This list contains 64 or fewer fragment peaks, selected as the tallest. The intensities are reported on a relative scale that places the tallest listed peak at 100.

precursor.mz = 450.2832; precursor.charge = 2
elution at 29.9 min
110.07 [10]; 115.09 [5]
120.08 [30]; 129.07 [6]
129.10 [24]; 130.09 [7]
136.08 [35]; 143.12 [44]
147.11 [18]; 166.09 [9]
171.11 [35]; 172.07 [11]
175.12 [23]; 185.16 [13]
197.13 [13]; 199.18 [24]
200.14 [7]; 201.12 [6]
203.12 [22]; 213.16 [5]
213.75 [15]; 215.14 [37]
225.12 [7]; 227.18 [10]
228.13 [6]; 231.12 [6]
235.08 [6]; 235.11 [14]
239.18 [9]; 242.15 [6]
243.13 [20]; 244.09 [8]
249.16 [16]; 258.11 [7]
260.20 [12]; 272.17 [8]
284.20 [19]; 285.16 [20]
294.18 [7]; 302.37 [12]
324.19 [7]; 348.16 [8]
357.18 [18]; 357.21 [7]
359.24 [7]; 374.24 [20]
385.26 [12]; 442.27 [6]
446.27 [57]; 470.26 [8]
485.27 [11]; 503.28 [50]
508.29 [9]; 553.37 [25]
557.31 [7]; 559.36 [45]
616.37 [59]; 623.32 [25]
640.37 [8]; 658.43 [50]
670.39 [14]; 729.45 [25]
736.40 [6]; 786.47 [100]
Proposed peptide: LGLIENIK
Confidence in the match: secure, 99%
Elemental formula: C41H74N10O12 | Share of listed intensity explained: 40%
Assigned peaks:
- 786.47: y7
- 616.37: y5
- 503.28: y4
- 143.12: a2
- 171.11: b2
- 729.45: y6
- 129.10: y1-H2O
- 374.24: y3
- 284.20: b3
- 357.18: int IEN
- 147.11: y1
- 260.20: y2
- 485.27: y4-H2O
- 640.37: b6
- 470.26: int LIEN
- 130.09: y1-NH3
- 357.21: y3-NH3

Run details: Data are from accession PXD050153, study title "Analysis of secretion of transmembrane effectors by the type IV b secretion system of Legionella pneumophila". organism=Legionella pneumophila. enzyme=trypsin. Acquisition: HCD on Q Exactive.